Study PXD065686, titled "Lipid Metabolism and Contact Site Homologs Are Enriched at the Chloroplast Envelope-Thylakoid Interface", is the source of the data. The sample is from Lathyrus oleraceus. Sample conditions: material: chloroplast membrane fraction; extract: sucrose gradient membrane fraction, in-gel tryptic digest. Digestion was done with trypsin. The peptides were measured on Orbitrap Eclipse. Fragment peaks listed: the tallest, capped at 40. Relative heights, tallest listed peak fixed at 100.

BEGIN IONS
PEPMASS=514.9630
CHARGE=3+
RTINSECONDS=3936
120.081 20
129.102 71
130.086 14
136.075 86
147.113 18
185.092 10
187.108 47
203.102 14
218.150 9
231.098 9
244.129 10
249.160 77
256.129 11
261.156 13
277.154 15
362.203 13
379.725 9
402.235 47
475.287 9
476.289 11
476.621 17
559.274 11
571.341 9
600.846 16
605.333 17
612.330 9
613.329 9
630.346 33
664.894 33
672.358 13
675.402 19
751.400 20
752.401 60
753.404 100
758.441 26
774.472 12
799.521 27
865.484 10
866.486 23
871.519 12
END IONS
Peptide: DVKDTILKDIPSAK, 99%
Chemical formula: C68H119N17O23
Theoretical neutral mass: 1541.8665 Da
Precursor error: +0.5 ppm
Explained intensity: 48%
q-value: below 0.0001
Neutral mass: 1541.867 Da
What each peak is:
129.10 → y1-H2O
130.09 → y1-NH3
147.11 → y1
187.11 → a2
218.15 → y2
249.16 → y5-H2O++
256.13 → int(PSA)
379.73 → y7++
402.24 → y4
476.62 → y13+++
559.27 → b5
600.85 → y11++
612.33 → y6-H2O
630.35 → y6
664.89 → y12++
672.36 → b6
758.44 → y7
871.52 → y8